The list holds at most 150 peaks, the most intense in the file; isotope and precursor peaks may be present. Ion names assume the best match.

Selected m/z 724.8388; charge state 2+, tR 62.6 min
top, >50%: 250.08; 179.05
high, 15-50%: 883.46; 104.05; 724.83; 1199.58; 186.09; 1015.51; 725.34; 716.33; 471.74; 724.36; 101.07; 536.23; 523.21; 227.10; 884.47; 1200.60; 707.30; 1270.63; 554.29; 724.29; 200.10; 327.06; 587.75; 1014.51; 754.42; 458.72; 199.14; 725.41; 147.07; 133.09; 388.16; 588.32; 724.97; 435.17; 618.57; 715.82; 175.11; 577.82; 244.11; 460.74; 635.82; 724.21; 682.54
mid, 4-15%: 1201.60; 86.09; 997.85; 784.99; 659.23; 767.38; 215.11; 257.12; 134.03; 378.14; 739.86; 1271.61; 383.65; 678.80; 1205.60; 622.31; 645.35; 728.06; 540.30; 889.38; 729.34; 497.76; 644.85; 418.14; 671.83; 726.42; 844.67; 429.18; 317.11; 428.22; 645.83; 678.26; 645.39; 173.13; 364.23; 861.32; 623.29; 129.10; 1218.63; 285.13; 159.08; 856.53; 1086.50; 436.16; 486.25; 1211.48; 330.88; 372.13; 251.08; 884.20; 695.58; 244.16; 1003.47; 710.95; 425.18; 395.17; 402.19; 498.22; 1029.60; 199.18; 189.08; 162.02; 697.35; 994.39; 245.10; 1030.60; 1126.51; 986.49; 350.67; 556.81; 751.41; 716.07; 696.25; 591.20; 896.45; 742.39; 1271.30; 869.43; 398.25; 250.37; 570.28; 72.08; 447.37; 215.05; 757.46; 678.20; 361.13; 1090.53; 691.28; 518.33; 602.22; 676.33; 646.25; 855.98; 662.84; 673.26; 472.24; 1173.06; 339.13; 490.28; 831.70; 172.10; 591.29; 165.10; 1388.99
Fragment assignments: y1 179.05, y2 250.08, y3 378.14, y4 435.17, b3 364.23, b7 754.42, b8 883.46, b9 1014.51, b11 1199.58, b12 1270.63, b12^2+ 635.82, y4-17 418.14, b11-18^2+ 591.29, a2 199.18, prec-18^2+ 715.82, prec-17^2+ 716.33, prec^2+ 724.83, internal GQA 257.12, imm. V 72.08, imm. L/I 86.09, imm. Q 101.07, imm. M 104.05, prec^2+ M+1 725.34, b8 M+1 884.47
Candidates:
1. LIHFSGVEMGQAC[+57.0215] (prob. 0.99)
PTMs: carbamidomethylation on C13; Precursor mass error: +2.9 ppm; Cleavages seen: 7 of 12; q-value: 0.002; Protein: CCT-beta (L484_011662, W9S424); Cleavage: one end was not made by the enzyme; Residues the ladder does not order: L1-H3, F4-V7

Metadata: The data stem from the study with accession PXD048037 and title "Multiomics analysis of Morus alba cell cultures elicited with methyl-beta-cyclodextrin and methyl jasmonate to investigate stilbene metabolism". Sample organism: Morus alba. Proteolytic enzyme: trypsin. Setup: 6550 iFunnel Q-TOF LC/MS, CID.